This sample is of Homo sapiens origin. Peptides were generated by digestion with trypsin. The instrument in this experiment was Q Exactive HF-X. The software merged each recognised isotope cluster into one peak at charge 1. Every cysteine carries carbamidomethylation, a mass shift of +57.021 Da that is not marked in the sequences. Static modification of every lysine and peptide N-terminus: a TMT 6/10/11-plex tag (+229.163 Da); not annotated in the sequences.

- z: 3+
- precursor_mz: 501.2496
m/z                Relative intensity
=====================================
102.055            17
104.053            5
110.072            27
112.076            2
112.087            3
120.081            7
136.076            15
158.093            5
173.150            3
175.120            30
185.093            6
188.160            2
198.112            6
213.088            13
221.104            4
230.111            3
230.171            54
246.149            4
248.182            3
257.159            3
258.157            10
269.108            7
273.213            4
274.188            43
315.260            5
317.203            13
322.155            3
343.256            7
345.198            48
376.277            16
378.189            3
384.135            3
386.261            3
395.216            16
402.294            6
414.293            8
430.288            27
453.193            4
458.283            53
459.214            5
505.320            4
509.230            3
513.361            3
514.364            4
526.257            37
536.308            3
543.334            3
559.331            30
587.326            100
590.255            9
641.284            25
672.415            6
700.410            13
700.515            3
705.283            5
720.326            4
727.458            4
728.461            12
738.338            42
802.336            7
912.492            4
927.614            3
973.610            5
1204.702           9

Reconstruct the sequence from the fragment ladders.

The precursor at m/z 501.2496, charge 3+, has a neutral mass of 1500.727 Da.

Reading the y ions from the C-terminus, with water plus a proton (19.018) as the start:
y1 175.120: +156.102 = R
y2 322.155: +147.035 = M(+15.99)
y3 459.214: +137.059 = H
y4 590.255: +131.041 = M
y5 705.283: +115.028 = D
y6 802.336: +97.053 = P
Whole peptide (MH+) minus the last y ion: 699.40 = residues left unassigned

Take a proton (1.007) as the start and read the b series from the N-terminus:
b1 345.198: +344.191 = D with the terminal +229.16
b2 458.283: +113.085 = L/I
b3 587.326: +129.043 = E
b4 700.410: +113.084 = L/I
b6 912.492: +212.082 = a gap that fits D + P (order open)

The peptide comes out as DLELPDMHM[Oxidation]R, calculated mass 1500.727 Da. Note that the steps do not separate L from I.

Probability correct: 0.99
Ion assignments:
y(1): 175.120
y(2): 322.155
y(3): 459.214
y(3)²⁺: 230.111
y(4): 590.255
y(5): 705.283
y(6): 802.336
b(1): 345.198
b(2): 458.283
b(3): 587.326
b(4): 700.410
b(6): 912.492
y(1)-NH3: 158.093
y(2)-CH4SO: 258.157
y(3)-CH4SO: 395.216
y(3)-CH4SO²⁺: 198.112
y(4)-CH4SO: 526.257
y(5)-CH4SO: 641.284
y(6)-CH4SO: 738.338
a(1): 317.203
a(2): 430.288
a(3): 559.331
a(4): 672.415
PD-CO internal: 185.093
PD internal: 213.088
MH internal: 269.108
DMH internal: 384.135
imm(E): 102.055
imm(M): 104.053
imm(H): 110.072
imm(R-NH3): 112.087
tag ion: 230.171